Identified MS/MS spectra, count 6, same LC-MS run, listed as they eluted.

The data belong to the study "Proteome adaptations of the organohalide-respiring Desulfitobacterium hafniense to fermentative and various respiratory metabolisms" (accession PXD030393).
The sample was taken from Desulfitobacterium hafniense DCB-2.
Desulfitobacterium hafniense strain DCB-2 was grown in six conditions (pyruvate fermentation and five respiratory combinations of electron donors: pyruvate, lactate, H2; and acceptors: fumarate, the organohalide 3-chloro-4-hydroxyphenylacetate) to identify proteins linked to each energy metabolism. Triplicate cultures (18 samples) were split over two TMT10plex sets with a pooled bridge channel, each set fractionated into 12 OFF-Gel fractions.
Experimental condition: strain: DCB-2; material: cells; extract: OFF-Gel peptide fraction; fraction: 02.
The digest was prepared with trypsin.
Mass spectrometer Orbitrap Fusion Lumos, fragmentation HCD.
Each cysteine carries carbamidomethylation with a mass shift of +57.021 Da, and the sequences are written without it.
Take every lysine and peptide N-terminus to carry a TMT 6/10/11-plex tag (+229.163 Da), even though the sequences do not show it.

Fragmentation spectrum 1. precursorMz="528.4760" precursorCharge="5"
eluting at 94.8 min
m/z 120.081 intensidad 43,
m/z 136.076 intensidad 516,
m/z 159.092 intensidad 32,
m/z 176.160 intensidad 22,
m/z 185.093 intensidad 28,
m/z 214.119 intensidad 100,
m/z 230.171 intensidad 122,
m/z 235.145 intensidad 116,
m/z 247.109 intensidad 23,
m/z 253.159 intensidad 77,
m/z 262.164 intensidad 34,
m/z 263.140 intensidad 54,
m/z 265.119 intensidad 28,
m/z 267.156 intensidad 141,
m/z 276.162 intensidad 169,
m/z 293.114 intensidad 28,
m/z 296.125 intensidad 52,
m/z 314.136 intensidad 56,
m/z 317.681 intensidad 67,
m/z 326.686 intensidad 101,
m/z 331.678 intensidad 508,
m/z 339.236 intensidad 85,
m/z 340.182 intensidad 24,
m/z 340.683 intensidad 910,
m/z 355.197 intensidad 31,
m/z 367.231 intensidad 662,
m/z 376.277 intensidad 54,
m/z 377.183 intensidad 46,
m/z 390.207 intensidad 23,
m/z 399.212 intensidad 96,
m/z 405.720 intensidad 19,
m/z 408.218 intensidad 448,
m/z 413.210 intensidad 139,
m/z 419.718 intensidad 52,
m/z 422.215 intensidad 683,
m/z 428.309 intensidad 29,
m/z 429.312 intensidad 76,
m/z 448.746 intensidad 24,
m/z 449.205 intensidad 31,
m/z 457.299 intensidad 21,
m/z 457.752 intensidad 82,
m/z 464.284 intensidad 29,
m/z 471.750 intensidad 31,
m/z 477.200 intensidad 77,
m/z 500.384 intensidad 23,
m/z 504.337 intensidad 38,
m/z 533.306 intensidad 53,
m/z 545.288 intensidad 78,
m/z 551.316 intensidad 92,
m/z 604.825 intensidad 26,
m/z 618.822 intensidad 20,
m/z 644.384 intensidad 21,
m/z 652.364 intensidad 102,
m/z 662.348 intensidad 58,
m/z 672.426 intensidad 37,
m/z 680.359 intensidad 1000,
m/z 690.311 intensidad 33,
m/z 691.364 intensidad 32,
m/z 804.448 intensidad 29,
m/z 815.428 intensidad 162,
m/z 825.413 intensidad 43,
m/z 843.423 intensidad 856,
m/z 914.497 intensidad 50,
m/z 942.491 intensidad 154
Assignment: RGQFEAGNFLSDWNDPAQK
Chance of being right: 90%
Other possibilities: -
Calculated mass: 2637.3341 Da | Cleavages seen: 5 of 18 | Protein's organism: Desulfitobacterium hafniense
Fragment annotation: 376.277 is y1; 504.337 is y2; 672.426 is y4; 545.288 is b8++; 618.822 is b9++; 120.081 is Imm-F; 159.092 is Imm-W; 230.171 is whole tag

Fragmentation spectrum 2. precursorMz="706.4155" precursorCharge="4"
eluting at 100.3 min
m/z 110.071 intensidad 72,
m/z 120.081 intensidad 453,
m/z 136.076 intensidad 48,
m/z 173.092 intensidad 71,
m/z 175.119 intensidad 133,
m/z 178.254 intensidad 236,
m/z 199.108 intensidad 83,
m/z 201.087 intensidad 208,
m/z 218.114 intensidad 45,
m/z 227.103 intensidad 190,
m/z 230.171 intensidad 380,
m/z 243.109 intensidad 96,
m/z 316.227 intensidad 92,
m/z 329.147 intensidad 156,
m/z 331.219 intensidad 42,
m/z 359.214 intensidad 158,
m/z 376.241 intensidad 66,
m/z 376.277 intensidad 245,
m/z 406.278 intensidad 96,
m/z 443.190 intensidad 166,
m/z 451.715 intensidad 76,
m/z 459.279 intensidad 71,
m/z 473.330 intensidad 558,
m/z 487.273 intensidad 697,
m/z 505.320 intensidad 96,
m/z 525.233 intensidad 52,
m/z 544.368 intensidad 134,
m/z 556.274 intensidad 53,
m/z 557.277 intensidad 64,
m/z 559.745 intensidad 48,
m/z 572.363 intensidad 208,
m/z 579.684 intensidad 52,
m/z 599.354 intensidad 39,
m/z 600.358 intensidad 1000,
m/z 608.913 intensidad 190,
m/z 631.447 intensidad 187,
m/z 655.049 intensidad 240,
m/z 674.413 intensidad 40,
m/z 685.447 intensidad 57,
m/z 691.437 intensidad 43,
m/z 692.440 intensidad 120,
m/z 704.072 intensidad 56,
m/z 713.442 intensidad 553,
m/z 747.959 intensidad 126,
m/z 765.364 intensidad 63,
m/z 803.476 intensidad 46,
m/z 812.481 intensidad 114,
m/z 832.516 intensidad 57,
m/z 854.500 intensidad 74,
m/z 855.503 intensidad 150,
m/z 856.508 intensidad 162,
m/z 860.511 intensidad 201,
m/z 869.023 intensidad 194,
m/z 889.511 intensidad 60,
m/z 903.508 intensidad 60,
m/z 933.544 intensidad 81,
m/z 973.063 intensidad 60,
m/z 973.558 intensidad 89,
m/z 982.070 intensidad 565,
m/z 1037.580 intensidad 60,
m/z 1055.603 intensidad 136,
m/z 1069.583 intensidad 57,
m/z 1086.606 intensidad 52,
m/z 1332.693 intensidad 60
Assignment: EQLIFPEIEYDKIDKVR
Chance of being right: 99%
Other possibilities: -
Calculated mass: 2821.6198 Da | Cleavages seen: 12 of 16 | Protein's organism: Desulfitobacterium hafniense
Fragment annotation: 175.119 is y1; 631.447 is y3; 316.227 is y3++; 608.913 is y6++; 406.278 is y6+++; 747.959 is y8++; 812.481 is y9++; 869.023 is y10++; 579.684 is y10+++; 933.544 is y11++; 982.070 is y12++; 655.049 is y12+++; 1055.603 is y13++; 704.072 is y13+++; 359.214 is b1; 487.273 is b2; 600.358 is b3; 713.442 is b4; 860.511 is b5; 1086.606 is b7; 803.476 is y9-H2O++; 973.063 is y12-H2O++; 973.558 is y12-NH3++; 1069.583 is b7-NH3; 331.219 is a1; 459.279 is a2; 572.363 is a3; 685.447 is a4; 832.516 is a5; 199.108 is PE-CO internal; 227.103 is PE internal; 120.081 is Imm-F; 136.076 is Imm-Y; 230.171 is whole tag

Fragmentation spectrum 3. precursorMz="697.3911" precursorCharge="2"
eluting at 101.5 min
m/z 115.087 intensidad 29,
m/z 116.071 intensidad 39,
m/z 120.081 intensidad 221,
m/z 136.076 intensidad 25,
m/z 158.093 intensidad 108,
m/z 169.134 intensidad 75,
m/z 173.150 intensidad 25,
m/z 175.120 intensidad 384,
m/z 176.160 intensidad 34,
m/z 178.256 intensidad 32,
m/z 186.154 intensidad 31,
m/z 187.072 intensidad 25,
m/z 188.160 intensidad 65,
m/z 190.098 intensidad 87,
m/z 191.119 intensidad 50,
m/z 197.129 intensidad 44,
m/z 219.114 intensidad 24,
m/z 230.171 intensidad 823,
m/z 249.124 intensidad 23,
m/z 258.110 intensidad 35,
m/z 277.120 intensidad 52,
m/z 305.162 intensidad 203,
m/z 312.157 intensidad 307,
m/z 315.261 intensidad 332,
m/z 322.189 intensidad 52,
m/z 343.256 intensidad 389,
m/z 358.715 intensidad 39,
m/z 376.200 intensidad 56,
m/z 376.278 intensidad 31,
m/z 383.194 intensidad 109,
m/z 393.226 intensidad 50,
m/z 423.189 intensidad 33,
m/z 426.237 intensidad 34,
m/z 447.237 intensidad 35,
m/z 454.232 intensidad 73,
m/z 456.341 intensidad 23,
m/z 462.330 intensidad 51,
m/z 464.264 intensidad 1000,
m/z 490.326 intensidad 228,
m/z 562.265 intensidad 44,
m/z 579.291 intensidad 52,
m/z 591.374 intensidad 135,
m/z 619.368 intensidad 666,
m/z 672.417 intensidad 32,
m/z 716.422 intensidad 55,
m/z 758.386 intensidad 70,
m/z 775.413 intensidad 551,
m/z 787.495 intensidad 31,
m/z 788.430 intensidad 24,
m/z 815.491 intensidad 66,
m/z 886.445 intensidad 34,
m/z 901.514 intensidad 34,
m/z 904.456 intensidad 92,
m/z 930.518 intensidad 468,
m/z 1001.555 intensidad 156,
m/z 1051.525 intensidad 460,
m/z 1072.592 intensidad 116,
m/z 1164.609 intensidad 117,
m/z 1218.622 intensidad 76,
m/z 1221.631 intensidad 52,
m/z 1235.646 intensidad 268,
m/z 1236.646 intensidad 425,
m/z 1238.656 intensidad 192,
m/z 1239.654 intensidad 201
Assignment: IFEPVDAAFR
Chance of being right: 99%
Other possibilities: -
Calculated mass: 1392.7604 Da | Cleavages seen: 9 of 9 | Protein's organism: Desulfitobacterium hafniense
Fragment annotation: 175.120 is y1; 322.189 is y2; 393.226 is y3; 464.264 is y4; 579.291 is y5; 775.413 is y7; 904.456 is y8; 1051.525 is y9; 343.256 is b1; 490.326 is b2; 619.368 is b3; 716.422 is b4; 815.491 is b5; 930.518 is b6; 1001.555 is b7; 1072.592 is b8; 158.093 is y1-NH3; 305.162 is y2-NH3; 376.200 is y3-NH3; 447.237 is y4-NH3; 562.265 is y5-NH3; 758.386 is y7-NH3; 886.445 is y8-H2O; 315.261 is a1; 462.330 is a2; 591.374 is a3; 787.495 is a5; 169.134 is PV-CO internal; 187.072 is DA internal; 191.119 is AF-CO internal; 197.129 is PV internal; 219.114 is AF internal; 249.124 is FE-CO internal; 258.110 is DAA internal; 277.120 is FE internal; 312.157 is PVD internal; 383.194 is PVDA internal; 454.232 is PVDAA internal; 120.081 is Imm-F; 230.171 is whole tag

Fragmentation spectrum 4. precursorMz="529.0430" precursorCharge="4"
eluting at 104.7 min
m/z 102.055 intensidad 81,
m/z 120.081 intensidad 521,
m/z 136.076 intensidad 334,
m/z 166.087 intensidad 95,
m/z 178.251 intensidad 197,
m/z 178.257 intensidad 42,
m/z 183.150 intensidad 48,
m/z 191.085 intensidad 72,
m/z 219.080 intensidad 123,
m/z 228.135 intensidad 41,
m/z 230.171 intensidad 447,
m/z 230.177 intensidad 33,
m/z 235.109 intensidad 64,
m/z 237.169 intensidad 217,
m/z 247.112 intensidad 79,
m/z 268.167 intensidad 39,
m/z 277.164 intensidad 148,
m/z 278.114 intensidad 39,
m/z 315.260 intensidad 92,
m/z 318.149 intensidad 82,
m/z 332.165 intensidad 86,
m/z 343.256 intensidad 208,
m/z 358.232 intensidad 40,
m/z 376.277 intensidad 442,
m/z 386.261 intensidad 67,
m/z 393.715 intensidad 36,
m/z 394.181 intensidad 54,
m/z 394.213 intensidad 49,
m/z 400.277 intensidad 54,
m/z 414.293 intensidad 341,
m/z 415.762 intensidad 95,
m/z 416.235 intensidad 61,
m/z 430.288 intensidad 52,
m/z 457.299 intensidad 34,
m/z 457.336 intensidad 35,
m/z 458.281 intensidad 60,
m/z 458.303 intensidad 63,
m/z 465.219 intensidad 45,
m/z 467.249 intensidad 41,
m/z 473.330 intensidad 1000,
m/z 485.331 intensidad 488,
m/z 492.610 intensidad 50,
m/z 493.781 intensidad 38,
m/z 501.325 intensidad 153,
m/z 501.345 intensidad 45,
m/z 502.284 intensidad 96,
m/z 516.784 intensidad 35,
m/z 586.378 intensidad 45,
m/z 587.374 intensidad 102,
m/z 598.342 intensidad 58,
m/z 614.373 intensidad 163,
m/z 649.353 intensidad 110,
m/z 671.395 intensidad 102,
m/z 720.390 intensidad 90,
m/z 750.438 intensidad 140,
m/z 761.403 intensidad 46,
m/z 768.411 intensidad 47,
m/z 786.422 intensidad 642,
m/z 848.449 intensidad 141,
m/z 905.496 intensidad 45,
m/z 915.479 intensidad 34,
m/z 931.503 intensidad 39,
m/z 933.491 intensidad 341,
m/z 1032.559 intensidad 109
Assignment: LAAEGDFVM[Oxidation]AIYNPK
Chance of being right: 99%
Other possibilities: -
Calculated mass: 2112.1331 Da | Cleavages seen: 12 of 14 | Protein's organism: Desulfitobacterium hafniense
Fragment annotation: 376.277 is y1; 473.330 is y2; 237.169 is y2++; 587.374 is y3; 750.438 is y4; 343.256 is b1; 414.293 is b2; 485.331 is b3; 614.373 is b4; 671.395 is b5; 786.422 is b6; 933.491 is b7; 1032.559 is b8; 768.411 is b6-H2O; 915.479 is b7-H2O; 315.260 is a1; 457.336 is a3; 586.378 is a4; 905.496 is a7; 191.085 is M[Oxidation]A-CO internal; 219.080 is M[Oxidation]A internal; 247.112 is VM[Oxidation] internal; 278.114 is YN internal; 318.149 is VM[Oxidation]A internal; 332.165 is M[Oxidation]AI internal; 394.181 is FVM[Oxidation] internal; 465.219 is FVM[Oxidation]A internal; 102.055 is Imm-E; 120.081 is Imm-F; 136.076 is Imm-Y; 230.171 is whole tag

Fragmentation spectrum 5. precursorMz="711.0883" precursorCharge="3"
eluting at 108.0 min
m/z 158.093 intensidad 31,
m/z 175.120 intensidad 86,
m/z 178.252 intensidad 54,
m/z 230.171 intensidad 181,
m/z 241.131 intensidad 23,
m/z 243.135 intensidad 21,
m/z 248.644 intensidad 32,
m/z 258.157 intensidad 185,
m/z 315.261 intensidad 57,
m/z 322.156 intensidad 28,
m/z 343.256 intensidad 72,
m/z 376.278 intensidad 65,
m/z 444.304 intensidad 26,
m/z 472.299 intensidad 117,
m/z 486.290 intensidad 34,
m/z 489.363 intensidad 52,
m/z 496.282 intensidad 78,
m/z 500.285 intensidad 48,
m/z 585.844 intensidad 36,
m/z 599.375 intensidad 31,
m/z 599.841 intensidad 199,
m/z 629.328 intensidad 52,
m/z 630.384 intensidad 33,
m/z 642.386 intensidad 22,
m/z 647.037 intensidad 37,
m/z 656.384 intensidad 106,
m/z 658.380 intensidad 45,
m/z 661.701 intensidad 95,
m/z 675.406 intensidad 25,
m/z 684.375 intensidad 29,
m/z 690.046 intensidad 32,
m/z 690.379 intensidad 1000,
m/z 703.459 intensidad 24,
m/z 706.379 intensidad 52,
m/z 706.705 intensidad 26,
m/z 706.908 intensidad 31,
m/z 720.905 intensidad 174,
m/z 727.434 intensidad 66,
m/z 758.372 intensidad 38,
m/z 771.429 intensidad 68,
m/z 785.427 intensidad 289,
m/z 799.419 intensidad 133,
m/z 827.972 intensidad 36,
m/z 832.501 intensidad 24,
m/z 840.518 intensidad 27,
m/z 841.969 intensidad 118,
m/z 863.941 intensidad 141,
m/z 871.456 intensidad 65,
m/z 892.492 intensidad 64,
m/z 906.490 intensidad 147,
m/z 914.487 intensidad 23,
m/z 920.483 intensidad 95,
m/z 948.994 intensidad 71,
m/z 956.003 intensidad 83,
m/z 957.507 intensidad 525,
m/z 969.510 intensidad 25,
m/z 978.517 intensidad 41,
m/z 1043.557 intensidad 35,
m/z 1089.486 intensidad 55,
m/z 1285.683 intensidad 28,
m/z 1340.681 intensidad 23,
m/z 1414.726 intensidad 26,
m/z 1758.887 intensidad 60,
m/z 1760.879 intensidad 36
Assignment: QQLQISSATLEDVLK
Chance of being right: 90%
Other possibilities: -
Calculated mass: 2130.2302 Da | Cleavages seen: 8 of 14 | Protein's organism: Desulfitobacterium hafniense
Fragment annotation: 376.278 is y1; 489.363 is y2; 703.459 is y4; 832.501 is y5; 486.290 is b2; 599.375 is b3; 727.434 is b4; 840.518 is b5; 230.171 is whole tag

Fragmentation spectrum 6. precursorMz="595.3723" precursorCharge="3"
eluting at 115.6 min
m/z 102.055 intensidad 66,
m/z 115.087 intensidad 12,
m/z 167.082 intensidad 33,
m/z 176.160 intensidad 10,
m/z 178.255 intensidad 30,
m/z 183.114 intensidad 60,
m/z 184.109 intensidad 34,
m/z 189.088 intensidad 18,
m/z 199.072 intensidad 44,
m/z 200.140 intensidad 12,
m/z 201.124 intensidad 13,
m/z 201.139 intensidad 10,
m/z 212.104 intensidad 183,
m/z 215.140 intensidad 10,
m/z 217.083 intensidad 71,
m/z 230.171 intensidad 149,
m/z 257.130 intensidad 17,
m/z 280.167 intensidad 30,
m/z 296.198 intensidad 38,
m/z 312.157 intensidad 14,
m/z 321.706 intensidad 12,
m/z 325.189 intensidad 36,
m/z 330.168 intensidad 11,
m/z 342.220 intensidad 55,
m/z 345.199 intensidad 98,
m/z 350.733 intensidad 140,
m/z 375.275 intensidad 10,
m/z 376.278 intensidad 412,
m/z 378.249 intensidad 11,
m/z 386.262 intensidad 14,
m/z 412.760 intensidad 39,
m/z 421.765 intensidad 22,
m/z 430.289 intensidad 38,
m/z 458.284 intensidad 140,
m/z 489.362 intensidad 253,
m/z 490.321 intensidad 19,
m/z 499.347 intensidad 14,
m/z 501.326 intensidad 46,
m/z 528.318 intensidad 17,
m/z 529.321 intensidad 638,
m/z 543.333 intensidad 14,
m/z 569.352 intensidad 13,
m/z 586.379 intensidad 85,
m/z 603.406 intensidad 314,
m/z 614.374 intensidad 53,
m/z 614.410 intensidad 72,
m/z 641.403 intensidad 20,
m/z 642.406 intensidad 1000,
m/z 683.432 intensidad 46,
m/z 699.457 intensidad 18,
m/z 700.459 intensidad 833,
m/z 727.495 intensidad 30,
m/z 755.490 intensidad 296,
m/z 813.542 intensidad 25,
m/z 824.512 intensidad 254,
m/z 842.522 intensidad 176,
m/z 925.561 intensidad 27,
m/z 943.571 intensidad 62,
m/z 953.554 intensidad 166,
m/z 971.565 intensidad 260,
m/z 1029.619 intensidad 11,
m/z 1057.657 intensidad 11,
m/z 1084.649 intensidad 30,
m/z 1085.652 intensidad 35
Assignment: DLALISELPNIK
Chance of being right: 99%
Other possibilities: -
Calculated mass: 1783.0861 Da | Cleavages seen: 11 of 11 | Protein's organism: Desulfitobacterium hafniense
Fragment annotation: 376.278 is y1; 489.362 is y2; 603.406 is y3; 700.459 is y4; 350.733 is y4++; 813.542 is y5; 1029.619 is y7; 345.199 is b1; 458.284 is b2; 529.321 is b3; 642.406 is b4; 755.490 is b5; 842.522 is b6; 971.565 is b7; 1084.649 is b8; 586.379 is y3-NH3; 683.432 is y4-NH3; 342.220 is y4-NH3++; 925.561 is y6-NH3; 824.512 is b6-H2O; 953.554 is b7-H2O; 430.289 is a2; 501.326 is a3; 614.410 is a4; 727.495 is a5; 943.571 is a7; 183.114 is IS-H2O internal; 184.109 is PN-CO internal; 189.088 is SE-CO internal; 199.072 is SE-H2O internal; 201.124 is IS internal; 212.104 is PN internal; 217.083 is SE internal; 312.157 is ISE-H2O internal; 325.189 is LPN internal; 330.168 is ISE internal; 102.055 is Imm-E; 230.171 is whole tag; 1085.652 is b8 isotope